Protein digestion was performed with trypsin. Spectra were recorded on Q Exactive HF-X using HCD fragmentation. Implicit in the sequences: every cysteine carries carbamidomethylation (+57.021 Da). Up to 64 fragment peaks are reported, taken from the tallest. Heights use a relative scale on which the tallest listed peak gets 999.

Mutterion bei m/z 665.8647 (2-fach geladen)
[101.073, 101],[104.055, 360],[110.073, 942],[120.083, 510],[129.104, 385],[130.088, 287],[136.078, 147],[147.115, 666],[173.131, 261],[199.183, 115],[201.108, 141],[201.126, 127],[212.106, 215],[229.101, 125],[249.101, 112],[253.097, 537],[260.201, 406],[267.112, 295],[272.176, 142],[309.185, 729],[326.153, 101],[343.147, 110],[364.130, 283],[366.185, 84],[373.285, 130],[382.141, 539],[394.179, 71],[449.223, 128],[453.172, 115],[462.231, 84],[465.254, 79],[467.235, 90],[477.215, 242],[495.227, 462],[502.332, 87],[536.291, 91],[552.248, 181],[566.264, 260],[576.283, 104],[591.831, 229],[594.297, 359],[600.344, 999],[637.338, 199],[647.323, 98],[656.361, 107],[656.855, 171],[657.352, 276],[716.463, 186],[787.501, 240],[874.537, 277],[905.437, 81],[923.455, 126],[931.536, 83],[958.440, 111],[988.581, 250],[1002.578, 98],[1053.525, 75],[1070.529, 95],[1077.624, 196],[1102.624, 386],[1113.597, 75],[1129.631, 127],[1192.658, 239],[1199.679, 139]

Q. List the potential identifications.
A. MPNNSATLELIK
Est. probability: 99%
Runners-up: nothing close

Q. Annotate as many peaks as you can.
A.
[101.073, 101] unassigned,[104.055, 360] imm(M),[110.073, 942] unassigned,[120.083, 510] unassigned,[129.104, 385] y1-H2O+,[130.088, 287] y1-NH3+,[136.078, 147] unassigned,[147.115, 666] y1+,[173.131, 261] unassigned,[199.183, 115] unassigned,[201.108, 141] a2+,[201.126, 127] unassigned,[212.106, 215] unassigned,[229.101, 125] b2+,[249.101, 112] unassigned,[253.097, 537] unassigned,[260.201, 406] y2+,[267.112, 295] unassigned,[272.176, 142] unassigned,[309.185, 729] unassigned,[326.153, 101] unassigned,[343.147, 110] b3+,[364.130, 283] unassigned,[366.185, 84] unassigned,[373.285, 130] y3+,[382.141, 539] unassigned,[394.179, 71] unassigned,[449.223, 128] unassigned,[453.172, 115] unassigned,[462.231, 84] unassigned,[465.254, 79] unassigned,[467.235, 90] unassigned,[477.215, 242] unassigned,[495.227, 462] unassigned,[502.332, 87] y4+,[536.291, 91] unassigned,[552.248, 181] unassigned,[566.264, 260] unassigned,[576.283, 104] unassigned,[591.831, 229] y11-NH3++,[594.297, 359] unassigned,[600.344, 999] y11++,[637.338, 199] unassigned,[647.323, 98] unassigned,[656.361, 107] unassigned,[656.855, 171] precursor-H2O++,[657.352, 276] precursor-NH3++,[716.463, 186] y6+,[787.501, 240] y7+,[874.537, 277] y8+,[905.437, 81] unassigned,[923.455, 126] unassigned,[931.536, 83] unassigned,[958.440, 111] b9+,[988.581, 250] y9+,[1002.578, 98] unassigned,[1053.525, 75] b10-H2O+,[1070.529, 95] unassigned,[1077.624, 196] unassigned,[1102.624, 386] y10+,[1113.597, 75] unassigned,[1129.631, 127] unassigned,[1192.658, 239] unassigned,[1199.679, 139] y11+

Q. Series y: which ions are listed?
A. y1, y2, y3, y4, y6, y7, y8, y9, y10 and y11.